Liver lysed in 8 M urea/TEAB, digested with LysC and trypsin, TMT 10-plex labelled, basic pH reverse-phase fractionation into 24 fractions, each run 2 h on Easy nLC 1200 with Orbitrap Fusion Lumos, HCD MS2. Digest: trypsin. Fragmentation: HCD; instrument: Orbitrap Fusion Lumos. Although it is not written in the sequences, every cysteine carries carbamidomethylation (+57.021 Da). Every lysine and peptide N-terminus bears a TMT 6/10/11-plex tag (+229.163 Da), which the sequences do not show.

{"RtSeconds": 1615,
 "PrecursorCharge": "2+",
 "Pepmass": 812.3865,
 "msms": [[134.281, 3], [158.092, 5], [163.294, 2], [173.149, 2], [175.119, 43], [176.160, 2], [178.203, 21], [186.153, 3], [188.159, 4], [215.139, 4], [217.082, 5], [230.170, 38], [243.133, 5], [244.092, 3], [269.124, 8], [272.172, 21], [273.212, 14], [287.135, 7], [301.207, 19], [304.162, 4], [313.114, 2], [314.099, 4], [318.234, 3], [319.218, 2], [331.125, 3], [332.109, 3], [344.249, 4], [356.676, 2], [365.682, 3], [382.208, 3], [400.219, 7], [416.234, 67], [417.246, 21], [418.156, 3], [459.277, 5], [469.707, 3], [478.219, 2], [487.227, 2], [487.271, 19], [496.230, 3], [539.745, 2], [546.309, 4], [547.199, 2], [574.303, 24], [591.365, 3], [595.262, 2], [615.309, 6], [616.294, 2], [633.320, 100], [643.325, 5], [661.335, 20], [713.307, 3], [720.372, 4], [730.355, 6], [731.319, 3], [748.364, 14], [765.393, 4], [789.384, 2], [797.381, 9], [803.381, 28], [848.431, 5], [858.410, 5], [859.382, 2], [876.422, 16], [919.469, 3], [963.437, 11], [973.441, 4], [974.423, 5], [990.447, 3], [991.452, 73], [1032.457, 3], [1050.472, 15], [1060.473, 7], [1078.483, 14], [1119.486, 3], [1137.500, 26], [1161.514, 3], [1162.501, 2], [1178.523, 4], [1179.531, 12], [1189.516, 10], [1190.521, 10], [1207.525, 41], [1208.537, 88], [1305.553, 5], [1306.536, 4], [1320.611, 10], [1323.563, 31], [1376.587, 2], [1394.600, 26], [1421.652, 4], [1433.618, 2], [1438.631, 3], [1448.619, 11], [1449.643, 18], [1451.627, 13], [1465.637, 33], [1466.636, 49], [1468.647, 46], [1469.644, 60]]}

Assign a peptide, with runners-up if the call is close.
ADASSSQDSELER, probability 99%

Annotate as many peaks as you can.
[(158.092, "y1-NH3"), (175.119, "y1"), (215.139, "int(EL-CO)"), (217.082, "int(SE)"), (230.170, "intact tag"), (243.133, "int(EL)"), (244.092, "int(QD)"), (273.212, "a1"), (287.135, "y2-NH3"), (301.207, "b1"), (304.162, "y2"), (313.114, "int(SQD-H2O)"), (314.099, "int(DSE-H2O)"), (331.125, "int(SQD)"), (332.109, "int(DSE)"), (400.219, "y3-NH3"), (416.234, "b2"), (417.246, "y3"), (418.156, "int(SSQD)"), (459.277, "a3"), (487.271, "b3"), (546.309, "a4"), (574.303, "b4"), (615.309, "y5-H2O"), (616.294, "y5-NH3"), (633.320, "y5"), (643.325, "b5-H2O"), (661.335, "b5"), (720.372, "a6"), (730.355, "b6-H2O"), (731.319, "y6-NH3"), (748.364, "b6"), (803.381, "prec-H2O++"), (848.431, "a7"), (858.410, "b7-H2O"), (876.422, "b7"), (963.437, "y8"), (973.441, "b8-H2O"), (974.423, "b8-NH3"), (991.452, "b8"), (1032.457, "y9-H2O"), (1050.472, "y9"), (1060.473, "b9-H2O"), (1078.483, "b9"), (1119.486, "y10-H2O"), (1137.500, "y10"), (1179.531, "a10"), (1189.516, "b10-H2O"), (1190.521, "b10-H2O isotope"), (1207.525, "b10"), (1208.537, "y11"), (1305.553, "y12-H2O"), (1306.536, "y12-NH3"), (1320.611, "b11"), (1323.563, "y12"), (1421.652, "a12"), (1449.643, "b12")]

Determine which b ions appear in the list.
b1, b2, b3, b4, b5, b6, b7, b8, b9, b10, b11 and b12.